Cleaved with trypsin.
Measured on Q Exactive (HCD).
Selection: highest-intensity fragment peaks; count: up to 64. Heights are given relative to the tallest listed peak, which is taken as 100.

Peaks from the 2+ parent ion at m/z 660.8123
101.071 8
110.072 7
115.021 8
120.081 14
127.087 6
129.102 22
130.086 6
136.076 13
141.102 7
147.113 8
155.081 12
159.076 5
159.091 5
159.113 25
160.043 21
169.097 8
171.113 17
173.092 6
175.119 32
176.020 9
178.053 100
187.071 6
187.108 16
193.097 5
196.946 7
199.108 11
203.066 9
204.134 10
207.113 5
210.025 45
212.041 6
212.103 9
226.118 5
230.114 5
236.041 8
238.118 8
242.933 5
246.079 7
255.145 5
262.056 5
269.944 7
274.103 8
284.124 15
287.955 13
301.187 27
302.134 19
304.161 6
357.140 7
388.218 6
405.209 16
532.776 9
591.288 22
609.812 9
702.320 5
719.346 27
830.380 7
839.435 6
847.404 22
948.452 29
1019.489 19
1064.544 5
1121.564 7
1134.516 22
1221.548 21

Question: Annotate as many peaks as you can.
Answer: 175.119: y1 +R | 304.161: y2 +E | 405.209: y3 +T | 591.288: y4 +W | 719.346: y5 +Q | 847.404: y6 +Q | 948.452: y7 +T | 1019.489: y8 +A | 1134.516: y9 +D | 1221.548: y10 +S | 187.108: b2 +VS | 302.134: b3 +D | 702.320: y5-NH3 | 830.380: y6-NH3 | 169.097: b2-H2O | 284.124: b3-H2O | 159.113: a2 | 274.103: int. SDA | 101.071: imm Q | 159.091: imm W

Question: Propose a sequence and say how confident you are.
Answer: VSDATQQWTER
Assignment confidence: very high
Also possible: -

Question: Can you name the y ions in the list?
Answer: y1, y2, y3, y4, y5, y6, y7, y8, y9 and y10.

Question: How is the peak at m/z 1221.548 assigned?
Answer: Identity of m/z 1221.548: y10 - the last 10 residues (SDATQQWTER), charge 1+.